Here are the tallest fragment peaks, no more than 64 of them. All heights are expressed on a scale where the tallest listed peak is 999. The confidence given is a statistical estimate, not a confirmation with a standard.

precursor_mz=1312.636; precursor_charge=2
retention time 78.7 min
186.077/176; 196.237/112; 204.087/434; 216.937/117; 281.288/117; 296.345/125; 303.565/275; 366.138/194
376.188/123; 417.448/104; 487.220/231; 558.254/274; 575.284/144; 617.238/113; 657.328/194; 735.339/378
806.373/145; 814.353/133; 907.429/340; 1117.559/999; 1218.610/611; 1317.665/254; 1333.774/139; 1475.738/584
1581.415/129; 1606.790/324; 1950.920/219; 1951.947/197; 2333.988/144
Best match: QDLFAVDTQMGTVTPLTAGGSGGSWK
Conf.: high
Mods: none
Monoisotopic mass: 2623.2588 Da
Bond coverage: 10 of 25
Protein match: Acylamino-acid-releasing enzyme (APEH, P80227)
Labelled peaks: 376.19 -> int. DLF | 487.22 -> b4-NH3 | 558.25 -> b5-NH3 | 575.28 -> b5 | 657.33 -> b6-NH3 | 735.34 -> y8 | 806.37 -> y9 | 907.43 -> y10 | 1117.56 -> y12 | 1218.61 -> y13 | 1317.67 -> y14 | 1475.74 -> y16 | 1606.79 -> y17 | 1950.92 -> y20

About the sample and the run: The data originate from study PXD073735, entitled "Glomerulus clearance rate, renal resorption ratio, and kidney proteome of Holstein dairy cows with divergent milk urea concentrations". The sample was prepared from Bos taurus. The sample: strain: German Holstein; material: kidney cortex and medulla; medium: total mixed ration, 15% crude protein. The enzyme used for digestion was trypsin. Recorded on Q Exactive HF.